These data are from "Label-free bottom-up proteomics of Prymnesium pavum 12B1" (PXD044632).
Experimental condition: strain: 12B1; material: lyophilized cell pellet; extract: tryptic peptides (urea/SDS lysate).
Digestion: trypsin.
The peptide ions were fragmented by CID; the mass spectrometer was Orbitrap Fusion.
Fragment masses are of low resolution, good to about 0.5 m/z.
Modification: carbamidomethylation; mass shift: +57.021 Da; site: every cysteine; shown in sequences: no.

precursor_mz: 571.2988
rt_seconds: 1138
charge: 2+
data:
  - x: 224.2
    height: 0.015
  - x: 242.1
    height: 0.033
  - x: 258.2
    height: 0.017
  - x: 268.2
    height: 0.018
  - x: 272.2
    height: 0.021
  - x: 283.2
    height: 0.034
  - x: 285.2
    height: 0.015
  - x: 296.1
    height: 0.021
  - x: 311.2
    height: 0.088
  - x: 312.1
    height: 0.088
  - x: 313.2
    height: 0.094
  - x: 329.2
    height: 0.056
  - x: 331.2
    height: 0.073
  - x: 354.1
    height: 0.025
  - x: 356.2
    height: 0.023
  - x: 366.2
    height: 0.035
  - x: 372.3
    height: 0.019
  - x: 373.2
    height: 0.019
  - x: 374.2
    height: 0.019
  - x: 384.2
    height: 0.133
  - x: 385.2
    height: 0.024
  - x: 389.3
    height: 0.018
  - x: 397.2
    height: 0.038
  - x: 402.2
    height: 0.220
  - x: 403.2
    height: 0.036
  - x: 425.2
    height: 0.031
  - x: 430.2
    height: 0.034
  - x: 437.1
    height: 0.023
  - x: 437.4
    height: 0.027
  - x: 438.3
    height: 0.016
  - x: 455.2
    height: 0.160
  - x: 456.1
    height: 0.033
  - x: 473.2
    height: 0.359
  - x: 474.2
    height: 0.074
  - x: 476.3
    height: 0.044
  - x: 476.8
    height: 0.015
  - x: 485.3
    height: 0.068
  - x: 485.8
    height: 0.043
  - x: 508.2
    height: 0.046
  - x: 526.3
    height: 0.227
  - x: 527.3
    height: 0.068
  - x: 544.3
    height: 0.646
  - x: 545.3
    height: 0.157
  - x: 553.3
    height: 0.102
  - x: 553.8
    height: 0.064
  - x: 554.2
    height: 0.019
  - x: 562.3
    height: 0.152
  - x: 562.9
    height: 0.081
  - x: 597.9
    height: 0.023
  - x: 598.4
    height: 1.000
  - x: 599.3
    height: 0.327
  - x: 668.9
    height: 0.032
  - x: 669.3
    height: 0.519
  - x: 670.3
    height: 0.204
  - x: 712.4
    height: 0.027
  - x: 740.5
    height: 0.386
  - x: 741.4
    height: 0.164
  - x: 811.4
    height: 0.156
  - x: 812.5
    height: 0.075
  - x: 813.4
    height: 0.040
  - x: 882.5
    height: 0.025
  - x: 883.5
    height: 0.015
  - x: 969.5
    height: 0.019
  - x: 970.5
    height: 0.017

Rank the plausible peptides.
* ATSAAAAPATGPR	very strong

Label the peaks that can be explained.
- 242.1: b3-H2O
- 272.2: y2
- 311.2: y3-H2O
- 312.1: y3-NH3
- 313.2: b4-H2O
- 329.2: y3
- 331.2: b4
- 384.2: b5-H2O
- 402.2: b5
- 403.2: b5 13C
- 430.2: y4
- 455.2: b6-H2O
- 456.1: b6-H2O 13C
- 473.2: b6
- 474.2: b6 13C
- 485.3: y11(2+)
- 526.3: b7-H2O
- 527.3: b7-H2O 13C
- 544.3: b7
- 545.3: b7 13C
- 562.3: parent-H2O(2+)
- 598.4: y6
- 599.3: y6 13C
- 669.3: y7
- 670.3: y7 13C
- 712.4: b9
- 740.5: y8
- 741.4: y8 13C
- 811.4: y9
- 812.5: y9 13C
- 813.4: b10
- 882.5: y10
- 883.5: y10 13C